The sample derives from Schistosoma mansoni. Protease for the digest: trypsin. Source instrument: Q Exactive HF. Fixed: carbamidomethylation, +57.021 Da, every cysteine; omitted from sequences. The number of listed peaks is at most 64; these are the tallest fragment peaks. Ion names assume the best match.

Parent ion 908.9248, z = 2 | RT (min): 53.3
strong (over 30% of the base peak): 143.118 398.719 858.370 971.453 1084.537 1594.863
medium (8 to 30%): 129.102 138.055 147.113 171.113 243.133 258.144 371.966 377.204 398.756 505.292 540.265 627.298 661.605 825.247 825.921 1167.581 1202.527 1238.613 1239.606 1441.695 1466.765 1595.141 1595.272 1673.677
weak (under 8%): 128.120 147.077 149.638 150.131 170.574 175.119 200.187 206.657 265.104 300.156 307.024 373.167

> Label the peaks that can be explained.
- y1, 147.11
- y3, 377.20
- y4, 540.27
- y5, 627.30
- y7, 858.37
- y8, 971.45
- y9, 1084.54
- b2, 171.11
- b3, 300.16
- y1-H2O, 129.10
- y2-H2O, 258.14
- y11-CH4SO, 1238.61
- a2, 143.12
- y11-CH4SO iso1, 1239.61

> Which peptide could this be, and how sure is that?
GIESQAM(ox)LLCASYTEK
ID confidence: 99%

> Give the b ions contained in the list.
b2 and b3.